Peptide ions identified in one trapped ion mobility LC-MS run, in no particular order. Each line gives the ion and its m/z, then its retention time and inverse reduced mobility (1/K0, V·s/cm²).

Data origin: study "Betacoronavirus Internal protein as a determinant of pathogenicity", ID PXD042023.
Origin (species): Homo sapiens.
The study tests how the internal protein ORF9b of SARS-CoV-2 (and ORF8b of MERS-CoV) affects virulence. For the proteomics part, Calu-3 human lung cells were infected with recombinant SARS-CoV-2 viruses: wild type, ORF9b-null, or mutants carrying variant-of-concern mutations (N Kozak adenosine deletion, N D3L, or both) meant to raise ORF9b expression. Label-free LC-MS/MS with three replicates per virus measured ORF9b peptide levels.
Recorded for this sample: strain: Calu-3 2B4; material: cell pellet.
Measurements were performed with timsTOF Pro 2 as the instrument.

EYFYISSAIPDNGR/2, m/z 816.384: 40.7 min, 1/K0 1.060
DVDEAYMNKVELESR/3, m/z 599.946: 31.9 min, 1/K0 0.852
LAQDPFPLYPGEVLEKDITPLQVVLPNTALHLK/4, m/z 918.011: 54.1 min, 1/K0 1.081
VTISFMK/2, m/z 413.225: 31.8 min, 1/K0 0.751
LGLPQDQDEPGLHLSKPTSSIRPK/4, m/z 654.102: 30.4 min, 1/K0 0.903
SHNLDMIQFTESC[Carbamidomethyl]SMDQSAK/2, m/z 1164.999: 36.5 min, 1/K0 1.209
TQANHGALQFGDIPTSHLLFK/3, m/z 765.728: 41.5 min, 1/K0 1.006
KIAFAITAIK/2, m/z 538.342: 33.3 min, 1/K0 0.884
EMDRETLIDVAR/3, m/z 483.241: 29.8 min, 1/K0 0.792
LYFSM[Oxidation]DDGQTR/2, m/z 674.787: 24.4 min, 1/K0 0.945
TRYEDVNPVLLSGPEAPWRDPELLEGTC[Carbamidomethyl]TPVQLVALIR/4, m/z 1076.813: 53.7 min, 1/K0 0.993
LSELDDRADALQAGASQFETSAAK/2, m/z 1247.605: 37.5 min, 1/K0 1.269
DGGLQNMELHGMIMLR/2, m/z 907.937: 43.6 min, 1/K0 1.161
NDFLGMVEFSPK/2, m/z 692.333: 45.9 min, 1/K0 1.017
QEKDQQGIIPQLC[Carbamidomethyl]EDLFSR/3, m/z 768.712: 46.2 min, 1/K0 0.931
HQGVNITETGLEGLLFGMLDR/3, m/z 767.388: 55.1 min, 1/K0 0.903
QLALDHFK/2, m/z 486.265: 22.9 min, 1/K0 0.832
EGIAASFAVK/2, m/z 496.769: 30.2 min, 1/K0 0.819
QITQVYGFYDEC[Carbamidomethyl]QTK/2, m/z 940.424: 35.7 min, 1/K0 1.093
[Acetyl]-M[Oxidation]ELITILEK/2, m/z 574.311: 52.8 min, 1/K0 0.905
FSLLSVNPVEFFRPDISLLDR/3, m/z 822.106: 57.1 min, 1/K0 0.941
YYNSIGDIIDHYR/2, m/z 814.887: 40.2 min, 1/K0 1.092
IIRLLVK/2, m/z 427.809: 25.4 min, 1/K0 0.808
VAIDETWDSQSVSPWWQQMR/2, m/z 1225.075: 48.5 min, 1/K0 1.288
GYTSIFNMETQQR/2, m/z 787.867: 37.7 min, 1/K0 1.034
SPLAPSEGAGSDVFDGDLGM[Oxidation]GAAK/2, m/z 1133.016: 39.0 min, 1/K0 1.268
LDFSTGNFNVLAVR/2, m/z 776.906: 46.9 min, 1/K0 1.030
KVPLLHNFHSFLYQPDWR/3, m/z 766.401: 40.2 min, 1/K0 0.922
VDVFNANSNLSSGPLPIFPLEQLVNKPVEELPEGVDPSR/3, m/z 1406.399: 55.4 min, 1/K0 1.262
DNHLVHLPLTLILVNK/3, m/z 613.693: 46.7 min, 1/K0 0.885
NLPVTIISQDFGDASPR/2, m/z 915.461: 45.4 min, 1/K0 1.117
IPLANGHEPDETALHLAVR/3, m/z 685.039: 34.4 min, 1/K0 0.955
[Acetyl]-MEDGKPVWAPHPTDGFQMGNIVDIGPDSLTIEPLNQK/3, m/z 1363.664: 52.5 min, 1/K0 1.215
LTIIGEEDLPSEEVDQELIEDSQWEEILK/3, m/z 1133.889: 55.5 min, 1/K0 1.113
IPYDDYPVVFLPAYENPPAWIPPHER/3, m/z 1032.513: 51.5 min, 1/K0 1.059
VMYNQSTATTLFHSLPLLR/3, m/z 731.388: 48.1 min, 1/K0 0.977
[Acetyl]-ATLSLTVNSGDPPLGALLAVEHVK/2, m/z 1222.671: 54.1 min, 1/K0 1.397
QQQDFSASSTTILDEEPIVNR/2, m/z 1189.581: 41.3 min, 1/K0 1.267
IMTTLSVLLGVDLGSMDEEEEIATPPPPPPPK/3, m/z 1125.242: 56.2 min, 1/K0 1.202